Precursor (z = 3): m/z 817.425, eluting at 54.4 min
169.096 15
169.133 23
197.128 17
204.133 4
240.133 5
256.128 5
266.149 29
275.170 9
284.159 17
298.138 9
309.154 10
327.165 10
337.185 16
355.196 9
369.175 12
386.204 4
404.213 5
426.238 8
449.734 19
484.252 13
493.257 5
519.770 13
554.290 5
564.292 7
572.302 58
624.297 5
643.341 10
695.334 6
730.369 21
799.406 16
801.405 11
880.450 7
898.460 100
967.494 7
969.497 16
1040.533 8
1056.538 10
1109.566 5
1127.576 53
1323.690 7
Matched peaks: {"y(10)": 898.46, "y(6)": 572.30, "b(12)": 1127.58, "int PVS-H2O": 266.15, "int PV-CO": 169.13, "y(8)": 730.37, "int PVS": 284.16, "int PV": 197.13, "y(11)": 969.50, "b(8)": 799.41, "int AP": 169.10, "b(11)-H2O²⁺": 519.77, "b(10)-H2O²⁺": 484.25, "int APAE": 369.18, "y(9)": 801.41, "y(7)": 643.34, "int SAAP": 327.17, "b(11)": 1056.54, "y(3)": 275.17, "int APVS": 355.20, "int PAE": 298.14, "y(12)": 1040.53, "b(14)": 1323.69, "b(10)-H2O": 967.49, "b(12)²⁺": 564.29, "b(12)-H2O": 1109.57, "y(6)-H2O": 554.29, "int PAS": 256.13, "int AAP": 240.13, "y(4)": 404.21, "b(10)²⁺": 493.26, "y(4)-H2O": 386.20, "y(2)": 204.13}
Possible sequences:
- KAWVDAGAVSAAPVSAAPASAPAEAGK [0.99]
PTMs: none; Formula: C108H172N30O35; Calculated mass: 2449.2601 Da; Bonds covered: 15 of 26; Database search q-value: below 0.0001

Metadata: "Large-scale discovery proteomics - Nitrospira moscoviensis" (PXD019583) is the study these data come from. Species sampled: Nitrospira moscoviensis. Sample conditions: run type: fraction series; strain: M-1; genome: NZ_CP011801.1; material: cells; medium: NOB mineral salts medium with nitrite; setting: membrane bioreactor, steady state; extract: soluble protein fraction, high pH reversed-phase fractionated; fraction: high pH fraction 8. The protein sample was treated with trypsin for digestion. The instrument in this experiment was Q Exactive.